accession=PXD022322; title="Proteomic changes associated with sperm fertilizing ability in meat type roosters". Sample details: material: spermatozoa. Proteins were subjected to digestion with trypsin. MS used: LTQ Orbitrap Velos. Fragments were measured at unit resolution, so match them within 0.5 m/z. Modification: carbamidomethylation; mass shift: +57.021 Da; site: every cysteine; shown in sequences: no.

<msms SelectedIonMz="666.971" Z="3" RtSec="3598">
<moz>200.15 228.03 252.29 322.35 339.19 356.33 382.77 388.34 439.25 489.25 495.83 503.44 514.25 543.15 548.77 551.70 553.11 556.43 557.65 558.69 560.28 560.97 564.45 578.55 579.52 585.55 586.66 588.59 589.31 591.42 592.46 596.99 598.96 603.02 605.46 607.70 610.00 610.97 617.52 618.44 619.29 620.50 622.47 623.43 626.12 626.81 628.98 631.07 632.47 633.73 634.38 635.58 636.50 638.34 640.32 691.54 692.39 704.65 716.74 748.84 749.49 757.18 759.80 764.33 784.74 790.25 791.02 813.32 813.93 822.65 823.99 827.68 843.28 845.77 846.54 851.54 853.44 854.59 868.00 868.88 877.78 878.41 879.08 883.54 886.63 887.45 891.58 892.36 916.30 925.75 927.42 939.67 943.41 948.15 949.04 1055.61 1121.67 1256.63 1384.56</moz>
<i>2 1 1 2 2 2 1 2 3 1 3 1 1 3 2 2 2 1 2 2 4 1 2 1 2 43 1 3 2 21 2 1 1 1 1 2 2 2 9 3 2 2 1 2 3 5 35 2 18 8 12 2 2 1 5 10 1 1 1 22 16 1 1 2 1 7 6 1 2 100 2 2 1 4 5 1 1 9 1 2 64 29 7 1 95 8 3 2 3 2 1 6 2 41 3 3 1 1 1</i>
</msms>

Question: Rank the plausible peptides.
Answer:
1. NLQM(ox)DDFELLCTDGRR, 0.99

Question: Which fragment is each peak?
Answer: a2 (200.15), y7++ (439.25), y8++ (495.83), y9++ (560.28), y14-H2O+++ (585.55), y14+++ (591.42), y15+++ (628.98), y10++ (633.73), y11++ (691.54), y12++ or b12++ (748.84), y13++ (822.65), y14++ (886.63)